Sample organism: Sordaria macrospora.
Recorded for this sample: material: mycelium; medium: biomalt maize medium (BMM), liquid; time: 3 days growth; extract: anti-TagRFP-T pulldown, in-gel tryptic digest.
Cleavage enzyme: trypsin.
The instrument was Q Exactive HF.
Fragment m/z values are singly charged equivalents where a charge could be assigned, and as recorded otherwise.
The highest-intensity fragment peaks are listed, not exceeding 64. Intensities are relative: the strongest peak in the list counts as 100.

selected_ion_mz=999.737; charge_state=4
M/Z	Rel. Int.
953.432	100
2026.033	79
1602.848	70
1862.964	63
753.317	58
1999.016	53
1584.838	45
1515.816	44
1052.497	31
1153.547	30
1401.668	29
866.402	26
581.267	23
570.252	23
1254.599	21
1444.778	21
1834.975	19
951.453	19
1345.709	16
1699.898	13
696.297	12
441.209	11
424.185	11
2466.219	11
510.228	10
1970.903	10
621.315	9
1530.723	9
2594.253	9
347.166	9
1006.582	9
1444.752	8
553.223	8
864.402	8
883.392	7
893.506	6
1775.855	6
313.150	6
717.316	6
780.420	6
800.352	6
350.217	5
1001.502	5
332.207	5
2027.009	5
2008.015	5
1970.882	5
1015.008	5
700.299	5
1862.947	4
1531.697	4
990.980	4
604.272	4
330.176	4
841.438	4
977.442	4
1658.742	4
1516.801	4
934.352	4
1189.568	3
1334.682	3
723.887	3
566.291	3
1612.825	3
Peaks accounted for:
- 953.43: y(9)
- 2026.03: b(18)
- 1602.85: b(15)
- 1862.96: b(17)
- 753.32: y(7)
- 1584.84: b(15)-H2O
- 1515.82: b(14)
- 1052.50: y(10)
- 1153.55: y(11)
- 1401.67: y(13)
- 866.40: y(8)
- 581.27: y(5)
- 570.25: int(PTNQE)
- 1254.60: y(12)
- 1444.78: b(13)
- 1834.98: a(17)
- 1345.71: b(12)
- 1699.90: b(16)
- 696.30: y(6)
- 441.21: int(PTNQ)
- 424.19: int(PYY)
- 2466.22: b(22)
- 510.23: y(4)
- 1970.90: y(18)
- 1530.72: y(14)
- 347.17: y(3)
- 1006.58: b(9)
- 893.51: b(8)
- 313.15: int(PTN)
- 717.32: int(PTNQEF)
- 780.42: b(7)
- 350.22: b(3)
- 332.21: b(3)-H2O
- 2008.02: b(18)-H2O
- 841.44: b(16)-H2O++
- 977.44: y(18)-NH3++
- 1658.74: y(15)
- 566.29: b(5)
Peptide: HIVTDTILLSHDVASPYYPTNQEFTTVSIGDAYGDR (confidence 99%)
Modified residues: none
Monoisotopic mass: 3994.9225 Da
Explained intensity: 81%
Backbone bonds with an ion: 25 of 35
Protein: Dolichyl-phosphate-mannose--protein mannosyltransferase (SMACR_08483, A0A8S8ZXY6)
Residues: 414-449